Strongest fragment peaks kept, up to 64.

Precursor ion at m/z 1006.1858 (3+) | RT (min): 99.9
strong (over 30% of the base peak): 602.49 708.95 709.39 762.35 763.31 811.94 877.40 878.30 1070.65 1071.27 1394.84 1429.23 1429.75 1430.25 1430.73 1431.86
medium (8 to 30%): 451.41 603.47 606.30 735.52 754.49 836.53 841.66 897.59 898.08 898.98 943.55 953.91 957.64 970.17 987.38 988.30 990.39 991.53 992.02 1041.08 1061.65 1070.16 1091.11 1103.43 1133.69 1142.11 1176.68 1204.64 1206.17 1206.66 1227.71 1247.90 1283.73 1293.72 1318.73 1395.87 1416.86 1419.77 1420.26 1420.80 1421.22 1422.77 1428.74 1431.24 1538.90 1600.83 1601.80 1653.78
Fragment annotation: none
Candidates: not identified

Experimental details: Biological source: Homo sapiens. Sample conditions: material: cultured cells; extract: OOPS interface (RNA-bound proteins); mixed conditions: mesothelioma patient-derived cell lines 7T, 8T, 13T and healthy primary control cells. Proteins were digested with trypsin. Note that the data were acquired on Orbitrap Fusion Lumos with CID fragmentation. Low-resolution MS/MS; allow 0.5 m/z on fragment masses.